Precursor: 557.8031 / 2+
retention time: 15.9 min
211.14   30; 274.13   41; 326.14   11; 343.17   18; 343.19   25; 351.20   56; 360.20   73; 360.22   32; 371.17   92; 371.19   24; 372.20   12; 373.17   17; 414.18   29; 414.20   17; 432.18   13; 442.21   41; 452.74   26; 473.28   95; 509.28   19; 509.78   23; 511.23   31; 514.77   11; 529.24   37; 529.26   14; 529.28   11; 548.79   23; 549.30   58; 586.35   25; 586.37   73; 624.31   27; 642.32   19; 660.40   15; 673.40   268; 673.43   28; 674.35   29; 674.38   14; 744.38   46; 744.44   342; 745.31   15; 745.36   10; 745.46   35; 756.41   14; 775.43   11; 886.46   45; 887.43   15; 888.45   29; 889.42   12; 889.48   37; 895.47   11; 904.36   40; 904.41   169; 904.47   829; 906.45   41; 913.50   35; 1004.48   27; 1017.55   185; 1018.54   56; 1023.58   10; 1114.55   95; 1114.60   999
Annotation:
360.20 → y3
473.28 → y4
586.37 → y5
673.40 → y6
744.44 → y7
904.47 → y8
452.74 → y8++
1017.55 → y9
509.28 → y9++
211.14 → b2
371.17 → b3
442.21 → b4
529.24 → b5
642.32 → b6
886.46 → y8-H2O
887.43 → y8-NH3
511.23 → b5-H2O
624.31 → b6-H2O
343.17 → a3
548.79 → p-H2O++
549.30 → p-NH3++
1114.60 → p
Peptide call: PIC[Carbamidomethyl]ASIIGQR, probability 0.99
Mods: carbamidomethylation on C3
Explained intensity: 75%
Bond coverage: 7 of 9
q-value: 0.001
Cleavage: one end was not made by the enzyme

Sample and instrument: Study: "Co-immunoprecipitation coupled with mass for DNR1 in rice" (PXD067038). The sample was taken from Oryza sativa. Anti-Flag co-immunoprecipitation from ZH11/pAct::DNR1-Flag rice extract, 3xFlag peptide elution, SDS-PAGE, in-gel trypsin digestion; nanoLC (UltiMate 3000) Q-Exactive HF-X DDA, Mascot search. Conditions of this sample: strain: Zhonghua 11; genotype: pAct::DNR1-Flag transgenic; treatment: anti-Flag co-immunoprecipitation of DNR1-Flag; extract: anti-Flag immunoprecipitate, gel band. Enzyme used for proteolysis: trypsin. The method of fragmentation was CID.